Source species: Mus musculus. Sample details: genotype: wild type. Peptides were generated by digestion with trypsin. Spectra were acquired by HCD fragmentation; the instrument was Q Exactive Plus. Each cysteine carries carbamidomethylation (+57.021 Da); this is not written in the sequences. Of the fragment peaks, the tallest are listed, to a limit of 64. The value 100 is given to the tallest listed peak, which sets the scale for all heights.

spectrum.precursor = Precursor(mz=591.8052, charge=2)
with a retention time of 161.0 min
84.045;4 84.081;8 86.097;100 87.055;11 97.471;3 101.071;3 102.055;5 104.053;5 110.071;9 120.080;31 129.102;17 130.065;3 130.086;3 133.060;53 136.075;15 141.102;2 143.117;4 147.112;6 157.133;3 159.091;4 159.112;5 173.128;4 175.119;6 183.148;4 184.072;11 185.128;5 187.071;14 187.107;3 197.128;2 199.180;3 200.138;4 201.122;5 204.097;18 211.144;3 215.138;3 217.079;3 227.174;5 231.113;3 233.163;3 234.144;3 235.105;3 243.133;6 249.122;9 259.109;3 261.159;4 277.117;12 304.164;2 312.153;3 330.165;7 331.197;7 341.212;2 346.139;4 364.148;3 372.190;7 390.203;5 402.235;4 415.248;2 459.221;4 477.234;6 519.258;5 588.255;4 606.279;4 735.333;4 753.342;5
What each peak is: 84.045 is immonium E-H2O, 86.097 is immonium L/I, 87.055 is immonium N, 102.055 is a1+, 120.080 is immonium F, 133.060 is y1+, 157.133 is int(LA-CO), 185.128 is int(LA), 187.071 is y2-NH3+, 199.180 is int(LL-CO), 204.097 is y2+, 215.138 is int(EL-CO), 217.079 is int(SE), 227.174 is int(LL), 233.163 is int(FI-CO), 235.105 is int(FS), 243.133 is int(EL), 249.122 is a2+, 259.109 is b2-H2O+, 261.159 is int(FI), 277.117 is b2+, 312.153 is int(SEL-H2O), 330.165 is int(SEL), 346.139 is int(FSE-H2O), 364.148 is int(FSE), 372.190 is b3-H2O+, 390.203 is b3+, 477.234 is int(IFSE), 519.258 is b4-H2O+, 735.333 is b6-H2O+, 753.342 is b6+
Rank 1: EFIFSELLAN 99%
Mods: none
Elemental formula: C56H83N11O17
Calculated monoisotopic mass: 1181.5968 Da
Share of listed intensity explained: 68%
Protein: Dynamin-1 (Dnm1, P39053)
Residues: 695-704
Species: Mus musculus
Observed mass: 1181.596 Da
Stretches of unproven order: E1-F2, F4-E6